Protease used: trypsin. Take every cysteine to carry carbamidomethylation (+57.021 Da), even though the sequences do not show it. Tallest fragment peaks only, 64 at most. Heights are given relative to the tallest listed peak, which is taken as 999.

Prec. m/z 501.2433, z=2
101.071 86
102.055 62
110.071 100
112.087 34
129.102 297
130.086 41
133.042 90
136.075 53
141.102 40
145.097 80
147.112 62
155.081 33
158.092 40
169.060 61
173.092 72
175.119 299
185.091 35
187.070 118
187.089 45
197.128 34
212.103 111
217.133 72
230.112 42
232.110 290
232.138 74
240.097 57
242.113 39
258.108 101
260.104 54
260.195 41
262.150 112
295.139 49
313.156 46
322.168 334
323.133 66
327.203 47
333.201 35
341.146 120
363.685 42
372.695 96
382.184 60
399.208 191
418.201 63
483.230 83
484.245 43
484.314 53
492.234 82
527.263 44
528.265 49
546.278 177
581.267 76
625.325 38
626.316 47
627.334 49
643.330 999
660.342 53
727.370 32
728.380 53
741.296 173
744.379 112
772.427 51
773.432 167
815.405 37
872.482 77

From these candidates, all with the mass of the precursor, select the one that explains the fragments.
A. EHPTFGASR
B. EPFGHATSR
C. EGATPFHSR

Option C, EGATPFHSR. b and y ions matched to peaks: 2 for A, 2 for B and 11 for C.

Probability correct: 99%
Peak assignments: 102.06 = a1, 110.07 = immonium H, 112.09 = immonium R-NH3, 145.10 = int. AT-CO, 155.08 = int. AT-H2O, 158.09 = y1-NH3, 169.06 = b2-H2O, 173.09 = int. AT, 175.12 = y1, 187.07 = b2, 230.11 = a3, 240.10 = b3-H2O, 258.11 = b3, 262.15 = y2, 322.17 = y5^2+, 341.15 = b4-H2O, 363.69 = y6-H2O^2+, 372.70 = y6^2+, 382.18 = y3-NH3, 399.21 = y3, 492.23 = p-H2O^2+, 528.27 = y4-H2O, 546.28 = y4, 625.33 = y5-H2O, 643.33 = y5, 744.38 = y6, 815.41 = y7